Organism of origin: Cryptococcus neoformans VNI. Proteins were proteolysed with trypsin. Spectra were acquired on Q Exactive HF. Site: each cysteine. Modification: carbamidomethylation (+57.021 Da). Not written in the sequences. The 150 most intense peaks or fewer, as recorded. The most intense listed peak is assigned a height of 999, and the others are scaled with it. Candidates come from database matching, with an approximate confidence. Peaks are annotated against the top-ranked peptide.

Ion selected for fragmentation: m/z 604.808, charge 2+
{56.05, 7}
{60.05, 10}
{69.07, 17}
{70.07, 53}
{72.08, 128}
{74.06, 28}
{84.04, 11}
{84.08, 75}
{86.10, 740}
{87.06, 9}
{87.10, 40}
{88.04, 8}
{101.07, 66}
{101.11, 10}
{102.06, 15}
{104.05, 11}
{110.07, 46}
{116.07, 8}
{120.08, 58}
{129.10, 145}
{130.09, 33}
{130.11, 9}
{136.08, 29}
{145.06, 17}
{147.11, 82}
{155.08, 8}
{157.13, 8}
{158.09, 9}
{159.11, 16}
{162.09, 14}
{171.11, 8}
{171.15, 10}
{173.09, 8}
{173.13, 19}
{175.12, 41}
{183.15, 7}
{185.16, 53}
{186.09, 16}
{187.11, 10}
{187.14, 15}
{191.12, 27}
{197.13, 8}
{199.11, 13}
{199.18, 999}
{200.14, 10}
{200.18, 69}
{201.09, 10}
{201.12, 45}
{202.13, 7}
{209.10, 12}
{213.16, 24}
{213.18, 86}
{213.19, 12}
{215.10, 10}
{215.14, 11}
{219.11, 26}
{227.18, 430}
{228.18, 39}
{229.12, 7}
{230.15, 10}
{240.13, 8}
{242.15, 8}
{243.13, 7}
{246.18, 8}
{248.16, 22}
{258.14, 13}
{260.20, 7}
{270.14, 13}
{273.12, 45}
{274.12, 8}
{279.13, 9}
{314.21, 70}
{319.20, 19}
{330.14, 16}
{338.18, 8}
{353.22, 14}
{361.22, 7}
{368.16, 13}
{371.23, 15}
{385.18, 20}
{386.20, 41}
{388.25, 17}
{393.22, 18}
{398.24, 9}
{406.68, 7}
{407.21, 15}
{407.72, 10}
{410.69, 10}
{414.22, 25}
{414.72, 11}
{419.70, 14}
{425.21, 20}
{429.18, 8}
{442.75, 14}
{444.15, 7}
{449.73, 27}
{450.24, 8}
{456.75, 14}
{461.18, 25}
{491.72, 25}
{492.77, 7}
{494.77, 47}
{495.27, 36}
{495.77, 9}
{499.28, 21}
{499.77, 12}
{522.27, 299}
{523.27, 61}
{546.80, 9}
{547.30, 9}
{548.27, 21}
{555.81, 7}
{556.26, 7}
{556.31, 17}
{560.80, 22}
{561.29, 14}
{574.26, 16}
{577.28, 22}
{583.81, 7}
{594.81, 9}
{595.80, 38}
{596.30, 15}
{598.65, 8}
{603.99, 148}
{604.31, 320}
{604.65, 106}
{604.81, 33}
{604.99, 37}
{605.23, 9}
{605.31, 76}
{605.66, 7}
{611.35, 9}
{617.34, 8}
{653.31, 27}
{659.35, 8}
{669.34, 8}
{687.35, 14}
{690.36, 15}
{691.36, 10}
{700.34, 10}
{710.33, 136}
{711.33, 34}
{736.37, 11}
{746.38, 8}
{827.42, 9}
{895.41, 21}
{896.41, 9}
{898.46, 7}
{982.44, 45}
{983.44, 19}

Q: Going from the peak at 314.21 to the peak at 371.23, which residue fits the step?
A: Measured gap 57.02 versus residue mass 57.02: a match to glycine (G).

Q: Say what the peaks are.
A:
175.12 y1
338.18 y2
425.21 y3
522.27 y4
653.31 y5
710.33 y6
419.70 y7++
895.41 y8
982.44 y9
491.72 y9++
548.27 y10++
227.18 b2
314.21 b3
371.23 b4
499.28 b5
556.31 b6
687.35 b7
158.09 y1-NH3
410.69 y7-H2O++
353.22 b4-H2O
669.34 b7-H2O
199.18 a2
659.35 a7
595.80 parent-H2O++
604.81 parent++
145.06 int SG
173.13 int IS-CO
186.09 int GQ
201.12 int IS
240.13 int ISG-H2O
258.14 int ISG
273.12 int SGQ
330.14 int SGQG
386.20 int ISGQ
60.05 imm(S)
70.07 imm(P)
84.04 imm(Q-NH3)
86.10 imm(L/I)
101.07 imm(Q)
104.05 imm(M)
136.08 imm(Y)
87.10 imm(L/I) M+1
200.18 a2 M+1
202.13 int IS M+1
228.18 b2 M+1
274.12 int SGQ M+1
523.27 y4 M+1
596.30 parent-H2O++ M+1
711.33 y6 M+1
896.41 y8 M+1
983.44 y9 M+1

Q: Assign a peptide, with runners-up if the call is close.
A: IISGQGMPSYR [very strong]

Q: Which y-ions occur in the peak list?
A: y1, y2, y3, y4, y5, y6, y7, y8, y9 and y10.

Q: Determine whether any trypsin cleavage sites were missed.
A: It has none.

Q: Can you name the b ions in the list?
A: b2, b3, b4, b5, b6 and b7.